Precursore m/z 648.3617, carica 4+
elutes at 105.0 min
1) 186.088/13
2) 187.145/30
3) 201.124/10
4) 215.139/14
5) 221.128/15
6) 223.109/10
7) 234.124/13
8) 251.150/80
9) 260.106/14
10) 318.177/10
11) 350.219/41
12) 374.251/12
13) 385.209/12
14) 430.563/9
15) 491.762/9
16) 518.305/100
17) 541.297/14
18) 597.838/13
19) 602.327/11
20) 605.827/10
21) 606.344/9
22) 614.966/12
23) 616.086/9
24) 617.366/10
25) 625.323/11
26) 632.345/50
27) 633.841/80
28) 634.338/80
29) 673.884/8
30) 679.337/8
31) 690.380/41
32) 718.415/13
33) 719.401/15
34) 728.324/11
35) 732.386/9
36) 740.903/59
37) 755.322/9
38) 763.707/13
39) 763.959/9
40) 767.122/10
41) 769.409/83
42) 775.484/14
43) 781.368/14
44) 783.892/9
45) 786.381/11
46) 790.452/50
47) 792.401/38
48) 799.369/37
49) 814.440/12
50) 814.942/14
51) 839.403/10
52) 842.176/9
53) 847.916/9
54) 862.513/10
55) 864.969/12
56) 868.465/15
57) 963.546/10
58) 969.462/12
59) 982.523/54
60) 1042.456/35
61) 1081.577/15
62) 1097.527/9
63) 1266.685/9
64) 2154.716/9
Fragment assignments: {"518.31": "y4", "632.35": "y5", "769.41": "y6", "385.21": "y6++", "868.47": "y7", "982.52": "y8", "491.76": "y8++", "1081.58": "y9", "541.30": "y9++", "1266.69": "y11", "633.84": "y11++", "690.38": "y12++", "740.90": "y13++", "814.44": "y14++", "864.97": "y15++", "251.15": "b2", "350.22": "b3", "775.48": "b7", "862.51": "b8", "963.55": "b9", "606.34": "b11++", "625.32": "y11-NH3++", "732.39": "y13-NH3++", "597.84": "b11-NH3++", "186.09": "internal-GQ", "187.15": "internal-TL-CO", "201.12": "internal-SI", "215.14": "internal-TL", "634.34": "y11++ isotope", "814.94": "y14++ isotope"}
Interpretation: LHVKPSISTFTLGQVNVHNPFVR
Conf.: near certain, 99%
Mods: none | Formula: C119H188N34O31 | Theoretical neutral mass: 2589.4180 Da | Share of listed intensity explained: 66% | Cleavages seen: 14 of 22 | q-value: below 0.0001 | Source protein: Vitellogenin (NEMVEDRAFT_v1g205229, A7S177) | Location: 956-978 | Protein's organism: Nematostella vectensis | Observed mass: 2589.418 Da | Residues the ladder does not order: L1-H2, K4-I7, G13-Q14, P20-R23

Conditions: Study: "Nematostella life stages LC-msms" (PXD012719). organism=Nematostella vectensis. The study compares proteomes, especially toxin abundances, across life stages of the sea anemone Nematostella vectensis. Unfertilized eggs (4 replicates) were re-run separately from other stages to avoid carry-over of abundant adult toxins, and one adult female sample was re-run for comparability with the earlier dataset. Digestion: trypsin. The spectra come from Q Exactive, and fragmentation was by HCD.